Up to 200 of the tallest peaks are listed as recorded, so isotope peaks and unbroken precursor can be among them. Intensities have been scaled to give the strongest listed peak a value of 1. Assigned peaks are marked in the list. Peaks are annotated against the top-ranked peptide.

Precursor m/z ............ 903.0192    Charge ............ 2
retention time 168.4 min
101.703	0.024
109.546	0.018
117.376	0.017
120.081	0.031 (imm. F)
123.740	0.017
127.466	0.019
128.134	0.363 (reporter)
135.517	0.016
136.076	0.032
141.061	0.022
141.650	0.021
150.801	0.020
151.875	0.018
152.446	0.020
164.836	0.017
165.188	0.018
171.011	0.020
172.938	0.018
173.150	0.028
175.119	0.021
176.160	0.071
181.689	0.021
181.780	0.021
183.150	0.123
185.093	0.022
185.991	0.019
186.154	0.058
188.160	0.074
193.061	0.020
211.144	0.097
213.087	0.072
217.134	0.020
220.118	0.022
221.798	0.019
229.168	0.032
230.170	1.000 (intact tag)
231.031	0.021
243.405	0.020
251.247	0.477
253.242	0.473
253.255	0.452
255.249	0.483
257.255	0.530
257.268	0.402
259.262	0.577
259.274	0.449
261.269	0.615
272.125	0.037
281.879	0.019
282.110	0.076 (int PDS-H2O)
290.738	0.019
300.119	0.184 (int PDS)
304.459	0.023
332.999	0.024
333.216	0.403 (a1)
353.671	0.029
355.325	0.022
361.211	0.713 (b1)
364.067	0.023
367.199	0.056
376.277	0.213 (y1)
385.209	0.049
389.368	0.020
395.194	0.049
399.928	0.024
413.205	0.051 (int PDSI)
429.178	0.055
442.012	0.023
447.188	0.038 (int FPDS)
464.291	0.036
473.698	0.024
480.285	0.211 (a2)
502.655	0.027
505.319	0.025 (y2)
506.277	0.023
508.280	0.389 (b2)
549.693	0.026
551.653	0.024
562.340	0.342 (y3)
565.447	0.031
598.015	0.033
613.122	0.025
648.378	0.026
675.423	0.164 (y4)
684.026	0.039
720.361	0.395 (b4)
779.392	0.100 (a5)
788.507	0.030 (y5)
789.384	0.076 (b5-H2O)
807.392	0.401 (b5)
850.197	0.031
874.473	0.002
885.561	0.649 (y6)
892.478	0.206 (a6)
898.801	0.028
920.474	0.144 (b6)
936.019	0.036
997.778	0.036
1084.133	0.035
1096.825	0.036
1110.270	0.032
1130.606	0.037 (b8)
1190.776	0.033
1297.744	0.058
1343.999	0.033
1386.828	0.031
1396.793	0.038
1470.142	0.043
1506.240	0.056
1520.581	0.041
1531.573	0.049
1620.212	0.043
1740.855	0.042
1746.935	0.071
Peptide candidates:
  [TMT6plex]-MFPDSIPLIGEK[TMT6plex], 99%
Precursor error: +1.6 ppm | Measured neutral mass: 1804.024 Da | Order not shown by the fragments: P3-D4

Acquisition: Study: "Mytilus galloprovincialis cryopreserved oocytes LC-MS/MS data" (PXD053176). The analysed material came from Mytilus galloprovincialis. Sample details: material: oocytes; multiplexed conditions: seawater control, DMSO 1.5 M, ethylene glycol 1.5 M, each cryoprotectant with flash freezing or monitored slow freezing; fraction: 6. Protein cleavage by trypsin. For these measurements the instrument was LTQ Orbitrap Elite.